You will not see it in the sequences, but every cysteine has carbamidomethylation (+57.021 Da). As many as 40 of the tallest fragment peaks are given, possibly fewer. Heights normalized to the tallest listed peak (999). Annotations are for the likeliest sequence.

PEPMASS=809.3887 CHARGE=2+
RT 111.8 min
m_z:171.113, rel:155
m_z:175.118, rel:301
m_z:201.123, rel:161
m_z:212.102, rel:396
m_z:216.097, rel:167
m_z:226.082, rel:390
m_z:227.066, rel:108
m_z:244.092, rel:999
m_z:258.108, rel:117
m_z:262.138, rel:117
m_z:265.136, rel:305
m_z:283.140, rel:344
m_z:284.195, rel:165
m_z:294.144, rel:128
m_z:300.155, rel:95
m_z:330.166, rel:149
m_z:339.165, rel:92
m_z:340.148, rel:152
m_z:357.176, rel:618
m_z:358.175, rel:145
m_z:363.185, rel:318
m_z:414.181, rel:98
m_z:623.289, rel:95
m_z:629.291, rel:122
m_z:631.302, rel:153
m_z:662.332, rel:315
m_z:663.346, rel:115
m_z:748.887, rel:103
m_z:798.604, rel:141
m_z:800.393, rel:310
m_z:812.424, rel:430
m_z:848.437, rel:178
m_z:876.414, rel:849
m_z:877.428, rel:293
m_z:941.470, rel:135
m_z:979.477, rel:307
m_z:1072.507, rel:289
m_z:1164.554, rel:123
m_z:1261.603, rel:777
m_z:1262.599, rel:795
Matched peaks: int PN (212.102), a2+ (216.097), b2-H2O+ (226.082), b2-NH3+ (227.066), b2+ (244.092), y2+ (262.138), int PNA (283.140), int LTD (330.166), b3-H2O+ (339.165), b3-NH3+ (340.148), b3+ (357.176), y3+ (363.185), int PNAM (414.181), y12++ (631.302), p-H2O++ (800.393), y8+ (848.437), y9+ (979.477), y11+ (1164.554), y12+ (1261.603), y12+ M+1 (1262.599)
Candidates: {"QDLPNAMTAAELTDK": "90%"}
Mods: none
Elemental formula: C67H112N18O26S
Precursor mass error: -5.4 ppm
Explained intensity: 60%
Stretches of unproven order: Q1-D2, N5-A6, T8-L12, D14-K15

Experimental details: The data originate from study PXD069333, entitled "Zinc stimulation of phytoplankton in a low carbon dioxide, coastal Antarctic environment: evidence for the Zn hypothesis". Recorded for this sample: organism: marine phytoplankton community (marine metagenome); material: seawater particulate biomass on GFF filter; setting: coastal Antarctic surface ocean, shipboard incubation. The proteins underwent trypsin digestion. Note that the instrument was Orbitrap Fusion.